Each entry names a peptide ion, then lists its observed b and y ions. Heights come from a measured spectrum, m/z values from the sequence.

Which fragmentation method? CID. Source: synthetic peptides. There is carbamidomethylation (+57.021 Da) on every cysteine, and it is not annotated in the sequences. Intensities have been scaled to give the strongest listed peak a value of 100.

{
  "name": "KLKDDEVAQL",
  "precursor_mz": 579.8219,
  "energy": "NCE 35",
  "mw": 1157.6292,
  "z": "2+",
  "ms2": {"242.186": [19, "b2"], "260.160": [12, "y2"], "300.671": [1, "b5^2"], "331.198": [8, "y3"], "365.193": [1, "b6^2"], "370.281": [4, "b3"], "414.727": [4, "b7^2"], "430.266": [2, "y4"], "450.245": [6, "b8^2"], "459.232": [14, "y8^2"], "485.308": [6, "b4"], "514.275": [100, "b9^2"], "559.309": [4, "y5"], "600.335": [9, "b5"], "674.336": [3, "y6"], "729.378": [9, "b6"], "789.362": [2, "y7"], "828.446": [35, "b7"], "899.483": [40, "b8"], "917.457": [6, "y8"], "1027.542": [2, "b9"], "1030.542": [6, "y9"]}
}

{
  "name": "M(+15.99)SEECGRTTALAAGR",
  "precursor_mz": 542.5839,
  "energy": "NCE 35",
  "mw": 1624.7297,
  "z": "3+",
  "ms2": {"152.092": [1, "y3^2"], "175.119": [6, "y1"], "232.140": [10, "y2"], "235.075": [22, "b2"], "244.153": [13, "y5^2"], "279.672": [4, "y6^2"], "303.178": [29, "y3"], "330.195": [5, "y7^2"], "364.117": [12, "b3"], "374.215": [66, "y4"], "380.719": [3, "y8^2"], "433.660": [8, "b7^2"], "458.770": [7, "y9^2"], "484.184": [26, "b8^2"], "487.281": [77, "y10^2"], "487.299": [77, "y5"], "493.160": [12, "b4"], "534.708": [95, "b9^2"], "558.336": [48, "y6"], "567.296": [39, "y11^2"], "570.226": [16, "b10^2"], "626.768": [15, "b11^2"], "631.817": [89, "y12^2"], "653.191": [14, "b5"], "659.383": [13, "y7"], "662.287": [18, "b12^2"], "696.338": [100, "y13^2"], "697.806": [38, "b13^2"], "726.316": [7, "b14^2"], "739.854": [56, "y14^2"], "760.431": [7, "y8"], "866.313": [4, "b7"], "916.532": [1, "y9"], "967.361": [2, "b8"], "1068.408": [1, "b9"], "1133.584": [1, "y11"], "1139.446": [1, "b10"]}
}

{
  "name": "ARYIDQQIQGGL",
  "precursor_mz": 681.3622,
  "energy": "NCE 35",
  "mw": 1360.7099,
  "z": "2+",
  "ms2": {"228.146": [5, "b2"], "246.145": [13, "y3"], "374.193": [40, "b6^2"], "374.203": [40, "y4"], "391.209": [2, "b3"], "438.222": [5, "b7^2"], "487.287": [22, "y5"], "494.764": [21, "b8^2"], "504.293": [41, "b4"], "558.793": [48, "b9^2"], "587.304": [38, "b10^2"], "615.815": [70, "b11^2"], "619.320": [26, "b5"], "645.844": [2, "y11^2"], "743.405": [16, "y7"], "747.378": [28, "b6"], "858.432": [21, "y8"], "875.437": [43, "b7"], "971.516": [4, "y9"], "988.521": [100, "b8"], "1116.580": [57, "b9"], "1134.579": [12, "y10"], "1173.601": [3, "b10"], "1230.623": [2, "b11"]}
}

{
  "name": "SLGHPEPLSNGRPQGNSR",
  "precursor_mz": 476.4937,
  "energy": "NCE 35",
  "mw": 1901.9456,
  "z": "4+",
  "ms2": {"175.119": [1, "y1"], "198.106": [1, "b4^2"], "201.123": [15, "b2"], "217.111": [1, "y4^2"], "246.632": [1, "b5^2"], "258.145": [1, "b3"], "262.151": [1, "y2"], "272.147": [1, "y7^3"], "281.141": [1, "y5^2"], "291.155": [1, "y8^3"], "311.153": [4, "b6^2"], "329.169": [5, "y9^3"], "329.667": [5, "y6^2"], "358.180": [20, "y10^3"], "359.680": [11, "b7^2"], "376.194": [2, "y3"], "395.204": [9, "b4"], "407.718": [12, "y7^2"], "415.883": [2, "b12^3"], "416.222": [53, "b8^2"], "428.225": [46, "y12^3"], "433.215": [3, "y4"], "436.228": [23, "y8^2"], "448.234": [5, "b13^3"], "459.738": [16, "b9^2"], "471.239": [1, "y13^3"], "492.257": [2, "b5"], "493.250": [36, "y9^2"], "503.590": [20, "y14^3"], "516.759": [4, "b10^2"], "536.766": [100, "y10^2"], "549.277": [3, "y15^3"], "561.274": [1, "y5"], "593.308": [12, "y11^2"], "605.978": [4, "y17^3"], "621.299": [25, "b6"], "623.320": [4, "b12^2"], "641.834": [17, "y12^2"], "658.327": [4, "y6"], "706.355": [1, "y13^2"], "718.352": [8, "b7"], "754.882": [14, "y14^2"], "764.387": [1, "b15^2"], "814.428": [1, "y7"], "821.408": [1, "b16^2"], "823.411": [1, "y15^2"], "831.436": [8, "b8"], "871.449": [1, "y8"], "908.464": [1, "y17^2"], "918.468": [1, "b9"], "985.492": [1, "y9"]}
}

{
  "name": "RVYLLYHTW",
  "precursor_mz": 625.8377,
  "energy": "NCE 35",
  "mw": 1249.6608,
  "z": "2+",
  "ms2": {"205.097": [2, "y1"], "256.177": [1, "b2"], "266.666": [1, "b4^2"], "306.145": [13, "y2"], "323.208": [1, "b5^2"], "360.179": [1, "y5^2"], "404.739": [1, "b6^2"], "419.240": [1, "b3"], "443.204": [8, "y3"], "473.269": [33, "b7^2"], "498.253": [1, "y7^2"], "523.793": [100, "b8^2"], "532.324": [13, "b4"], "606.267": [5, "y4"], "645.408": [16, "b5"], "719.351": [2, "y5"], "808.472": [38, "b6"], "832.435": [1, "y6"], "945.531": [24, "b7"], "995.499": [1, "y7"], "1046.578": [2, "b8"], "1094.567": [1, "y8"]}
}

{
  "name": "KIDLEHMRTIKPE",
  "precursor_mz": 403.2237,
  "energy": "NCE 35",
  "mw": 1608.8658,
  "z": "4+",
  "ms2": {"148.060": [1, "y1"], "179.110": [1, "b3^2"], "187.108": [1, "y3^2"], "242.186": [1, "b2"], "245.113": [7, "y2"], "246.138": [1, "b6^3"], "248.485": [1, "y6^3"], "289.818": [1, "b7^3"], "292.165": [1, "y7^3"], "300.174": [1, "b5^2"], "337.852": [34, "y8^3"], "357.213": [5, "b3"], "368.703": [2, "b6^2"], "372.224": [2, "y6^2"], "373.208": [2, "y3"], "380.866": [1, "y9^3"], "413.229": [3, "b10^3"], "418.561": [49, "y10^3"], "434.223": [1, "b7^2"], "437.744": [21, "y7^2"], "455.927": [1, "b11^3"], "456.903": [34, "y11^3"], "470.297": [2, "b4"], "486.292": [1, "y4"], "494.598": [100, "y12^3"], "506.274": [32, "y8^2"], "512.274": [1, "b8^2"], "562.798": [2, "b9^2"], "570.795": [11, "y9^2"], "587.340": [1, "y5"], "599.340": [1, "b5"], "619.340": [2, "b10^2"], "627.337": [11, "y10^2"], "683.387": [1, "b11^2"], "684.851": [18, "y11^2"], "736.399": [1, "b6"], "741.393": [1, "y12^2"], "743.441": [1, "y6"], "867.439": [1, "b7"], "874.482": [1, "y7"], "1011.540": [1, "y8"], "1124.588": [1, "b9"], "1237.672": [1, "b10"]}
}

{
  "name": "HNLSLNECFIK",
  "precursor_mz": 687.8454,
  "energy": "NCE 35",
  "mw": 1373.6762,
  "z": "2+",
  "ms2": {"252.109": [33, "b2"], "260.197": [4, "y2"], "283.158": [1, "b5^2"], "340.180": [1, "b6^2"], "365.193": [13, "b3"], "404.701": [3, "b7^2"], "407.265": [6, "y3"], "452.225": [5, "b4"], "462.236": [1, "y7^2"], "484.716": [1, "b8^2"], "505.752": [1, "y8^2"], "558.251": [3, "b9^2"], "562.294": [1, "y9^2"], "565.309": [7, "b5"], "567.296": [21, "y4"], "614.793": [1, "b10^2"], "619.316": [5, "y10^2"], "679.352": [68, "b6"], "696.339": [6, "y5"], "808.395": [15, "b7"], "810.381": [27, "y6"], "923.466": [24, "y7"], "968.425": [10, "b8"], "1010.498": [91, "y8"], "1115.494": [20, "b9"], "1123.582": [100, "y9"], "1228.578": [22, "b10"], "1237.625": [67, "y10"]}
}

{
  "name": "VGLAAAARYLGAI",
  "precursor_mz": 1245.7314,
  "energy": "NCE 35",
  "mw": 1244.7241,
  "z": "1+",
  "ms2": {"373.245": [1, "y4"], "412.255": [4, "b5"], "483.293": [12, "b6"], "536.308": [6, "y5"], "554.330": [11, "b7"], "692.409": [13, "y6"], "710.431": [68, "b8"], "763.446": [11, "y7"], "834.483": [14, "y8"], "873.494": [21, "b9"], "905.520": [16, "y9"], "976.557": [16, "y10"], "986.578": [24, "b10"], "1043.600": [28, "b11"], "1089.641": [13, "y11"], "1114.637": [100, "b12"], "1146.663": [5, "y12"]}
}

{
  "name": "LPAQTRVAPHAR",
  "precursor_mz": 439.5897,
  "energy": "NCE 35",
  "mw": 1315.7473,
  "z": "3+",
  "ms2": {"175.119": [1, "y1"], "192.111": [1, "y3^2"], "211.144": [4, "b2"], "240.638": [2, "y4^2"], "246.156": [1, "y2"], "276.156": [1, "y5^2"], "282.181": [1, "b3"], "325.690": [1, "y6^2"], "334.198": [2, "b6^2"], "383.732": [3, "b7^2"], "410.240": [2, "b4"], "419.251": [8, "b8^2"], "454.265": [3, "y8^2"], "467.777": [1, "b9^2"], "480.268": [10, "y4"], "511.287": [1, "b5"], "518.294": [9, "y9^2"], "536.307": [1, "b10^2"], "551.305": [2, "y5"], "553.812": [66, "y10^2"], "571.825": [1, "b11^2"], "602.339": [100, "y11^2"], "650.373": [1, "y6"], "667.389": [1, "b6"], "766.457": [1, "b7"], "837.494": [1, "b8"], "907.522": [1, "y8"]}
}

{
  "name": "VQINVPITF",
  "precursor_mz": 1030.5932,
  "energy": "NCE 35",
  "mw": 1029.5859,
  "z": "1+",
  "ms2": {"341.218": [2, "b3"], "455.261": [10, "b4"], "477.271": [89, "y4"], "554.330": [100, "b5"], "576.339": [8, "y5"], "651.382": [3, "b6"], "690.382": [8, "y6"], "764.466": [29, "b7"], "803.466": [10, "y7"], "865.514": [53, "b8"]}
}

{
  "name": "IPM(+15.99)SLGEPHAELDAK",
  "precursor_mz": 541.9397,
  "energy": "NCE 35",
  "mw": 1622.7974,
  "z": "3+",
  "ms2": {"167.092": [1, "y3^2"], "211.144": [1, "b2"], "218.150": [22, "y2"], "223.634": [1, "y4^2"], "288.155": [1, "y5^2"], "333.177": [1, "y3"], "358.180": [1, "b3"], "392.203": [2, "y7^2"], "440.730": [44, "y8^2"], "445.212": [1, "b4"], "446.261": [1, "y4"], "489.739": [3, "b9^2"], "525.258": [3, "b10^2"], "533.762": [6, "y10^2"], "558.296": [2, "b5"], "575.304": [2, "y5"], "589.779": [2, "b11^2"], "590.304": [4, "y11^2"], "615.317": [5, "b6"], "633.820": [8, "y12^2"], "646.321": [8, "b12^2"], "646.341": [8, "y6"], "703.835": [100, "b13^2"], "707.338": [14, "y13^2"], "739.353": [2, "b14^2"], "744.360": [21, "b7"], "755.864": [8, "y14^2"], "783.400": [1, "y7"], "841.412": [1, "b8"], "880.452": [2, "y8"], "978.471": [1, "b9"], "1009.495": [1, "y9"], "1049.508": [1, "b10"], "1066.516": [1, "y10"], "1178.551": [1, "b11"], "1179.600": [1, "y11"], "1266.632": [1, "y12"]}
}

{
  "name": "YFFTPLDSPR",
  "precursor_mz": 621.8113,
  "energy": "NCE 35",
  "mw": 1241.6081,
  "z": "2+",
  "ms2": {"272.172": [2, "y2"], "294.161": [1, "y5^2"], "311.139": [40, "b2"], "342.687": [6, "y6^2"], "359.204": [10, "y3"], "393.211": [1, "y7^2"], "458.207": [22, "b3"], "466.745": [8, "y8^2"], "474.231": [5, "y4"], "540.280": [3, "y9^2"], "559.255": [42, "b4"], "587.315": [4, "y5"], "656.308": [1, "b5"], "684.367": [92, "y6"], "769.392": [3, "b6"], "785.415": [41, "y7"], "884.419": [8, "b7"], "932.484": [100, "y8"], "971.451": [2, "b8"], "1068.504": [1, "b9"], "1079.552": [3, "y9"]}
}

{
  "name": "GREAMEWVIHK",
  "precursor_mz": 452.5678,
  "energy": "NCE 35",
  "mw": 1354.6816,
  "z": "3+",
  "ms2": {"147.113": [7, "y1"], "172.090": [1, "b3^2"], "199.132": [2, "y3^2"], "207.608": [1, "b4^2"], "214.130": [4, "b2"], "248.666": [10, "y4^2"], "273.129": [5, "b5^2"], "284.172": [16, "y2"], "337.650": [8, "b6^2"], "341.705": [62, "y5^2"], "343.172": [10, "b3"], "397.256": [100, "y3"], "406.227": [8, "y6^2"], "414.210": [23, "b4"], "430.690": [23, "b7^2"], "471.747": [4, "y7^2"], "480.224": [17, "b8^2"], "496.324": [85, "y4"], "507.265": [3, "y8^2"], "545.250": [54, "b5"], "605.295": [28, "b10^2"], "649.837": [1, "y10^2"], "674.293": [99, "b6"], "682.404": [63, "y5"], "811.446": [14, "y6"], "860.372": [25, "b7"], "942.487": [1, "y7"], "959.440": [6, "b8"], "1072.524": [6, "b9"]}
}